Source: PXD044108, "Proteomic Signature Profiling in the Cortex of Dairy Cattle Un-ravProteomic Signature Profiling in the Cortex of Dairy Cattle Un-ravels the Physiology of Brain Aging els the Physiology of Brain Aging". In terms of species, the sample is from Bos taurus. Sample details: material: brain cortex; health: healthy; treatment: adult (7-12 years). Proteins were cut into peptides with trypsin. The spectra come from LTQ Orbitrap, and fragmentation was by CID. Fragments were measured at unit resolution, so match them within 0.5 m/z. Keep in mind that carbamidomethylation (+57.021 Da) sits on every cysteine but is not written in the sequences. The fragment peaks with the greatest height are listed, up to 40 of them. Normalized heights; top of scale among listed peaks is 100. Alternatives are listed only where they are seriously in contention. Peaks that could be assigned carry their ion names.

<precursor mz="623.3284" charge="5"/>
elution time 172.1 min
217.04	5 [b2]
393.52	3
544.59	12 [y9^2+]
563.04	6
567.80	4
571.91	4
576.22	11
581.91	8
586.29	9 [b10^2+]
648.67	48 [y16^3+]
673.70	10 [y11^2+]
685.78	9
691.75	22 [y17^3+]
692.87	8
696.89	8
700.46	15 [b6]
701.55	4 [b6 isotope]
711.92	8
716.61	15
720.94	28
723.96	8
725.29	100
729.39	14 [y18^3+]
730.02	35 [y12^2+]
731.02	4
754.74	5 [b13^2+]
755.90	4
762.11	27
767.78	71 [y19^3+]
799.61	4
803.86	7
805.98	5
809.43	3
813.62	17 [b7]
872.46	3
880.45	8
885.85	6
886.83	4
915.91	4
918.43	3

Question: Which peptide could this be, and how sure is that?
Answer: SELKELINNELSHFLEEIKEQEVVDK
Assignment confidence: 0.99
Not ruled out: none in contention

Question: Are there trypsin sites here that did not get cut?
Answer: The peptide has 2, after K4 and K19.

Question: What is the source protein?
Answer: Protein S100-B (S100B, P02638), residues 31 to 56.

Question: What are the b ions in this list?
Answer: b2, b6, b7, b10 and b13.